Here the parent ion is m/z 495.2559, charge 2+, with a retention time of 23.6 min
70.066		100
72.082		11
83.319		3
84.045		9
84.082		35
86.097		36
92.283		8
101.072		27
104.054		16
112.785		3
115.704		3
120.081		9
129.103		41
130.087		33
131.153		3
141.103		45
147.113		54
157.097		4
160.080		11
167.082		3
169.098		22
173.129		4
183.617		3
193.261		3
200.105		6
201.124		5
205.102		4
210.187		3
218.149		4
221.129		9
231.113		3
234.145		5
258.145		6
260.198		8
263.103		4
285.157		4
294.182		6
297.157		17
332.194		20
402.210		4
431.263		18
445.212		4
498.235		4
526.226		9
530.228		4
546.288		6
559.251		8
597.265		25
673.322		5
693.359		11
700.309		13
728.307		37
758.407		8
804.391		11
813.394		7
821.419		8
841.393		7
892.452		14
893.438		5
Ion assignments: 70.07 imm. P, 72.08 imm. V, 84.05 imm. Q-NH3, 84.08 imm. K-NH3, 101.07 imm. Q, 120.08 imm. F, 129.10 y1-H2O, 130.09 y1-NH3, 141.10 a2, 147.11 y1, 157.10 int VG, 169.10 b2, 200.11 int AQ, 258.15 y2-NH3, 263.10 int FD, 285.16 int VGQ, 297.16 b3, 332.19 y3, 402.21 y7-H2O(2+), 431.26 y4, 546.29 y5, 559.25 b5, 693.36 y6, 804.39 y7-NH3, 821.42 y7, 892.45 y8
Sequence: PAQFDVGQK
Confidence: almost certain, 99%
Also possible: none found
Formula: C44H68N12O14
Theoretical neutral mass: 988.4978 Da
Precursor mass error: -0.6 ppm
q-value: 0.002
Observed mass: 988.497 Da

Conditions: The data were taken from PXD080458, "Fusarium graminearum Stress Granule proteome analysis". Material from Fusarium graminearum was analysed. Sample details: extract: stress granule-enriched fraction. Peptides were generated by digestion with trypsin. The instrument used was Q Exactive.